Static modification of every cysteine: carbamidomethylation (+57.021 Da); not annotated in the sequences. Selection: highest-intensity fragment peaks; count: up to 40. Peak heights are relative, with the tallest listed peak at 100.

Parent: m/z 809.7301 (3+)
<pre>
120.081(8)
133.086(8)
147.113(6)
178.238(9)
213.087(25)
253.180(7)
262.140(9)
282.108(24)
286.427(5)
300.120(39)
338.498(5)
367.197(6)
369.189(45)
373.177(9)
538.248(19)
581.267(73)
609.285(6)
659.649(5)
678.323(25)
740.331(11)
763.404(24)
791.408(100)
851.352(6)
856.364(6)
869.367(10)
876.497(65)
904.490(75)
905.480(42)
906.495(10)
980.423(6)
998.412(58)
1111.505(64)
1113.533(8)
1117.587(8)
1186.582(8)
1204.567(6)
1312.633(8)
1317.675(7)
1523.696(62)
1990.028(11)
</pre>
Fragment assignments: y1 +K (147.113); y2 +D (262.140); y4 +FE (538.248); y5 +A (609.285); y6 +M (740.331); y7 +E (869.367); y8 +E (998.412); y9 +I (1111.505); y13 (1523.696); b3 +RPD (369.189); b5 +PD (581.267); b6 +P (678.323); b7 +I (791.408); b8 +I (904.490); y3-H2O (373.177); y7-H2O (851.352); b11-NH3 (1186.582); a8 (876.497); internal-PD (213.087); internal-PDS-H2O (282.108); internal-PDS (300.120); Imm-F (120.081)
First choice: RPDPDPIIPDSIIEEMAFEDK
Confidence in the match: near certain, 99%
Chemical formula: C107H167N25O37S | Share of listed intensity explained: 80% | Cleavages seen: 13 of 20 | Taxon: Trichoplusia ni

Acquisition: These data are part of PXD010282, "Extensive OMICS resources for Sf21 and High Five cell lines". Organisms in this study: Spodoptera frugiperda and Trichoplusia ni. Sample details: strain: High Five; material: cells; extract: tryptic peptides, high pH reversed-phase prefractionated; method: MaxQuant Andromeda peak list, HCD FTMS. Digestion protease: trypsin. The software merged each recognised isotope cluster into one peak at charge 1.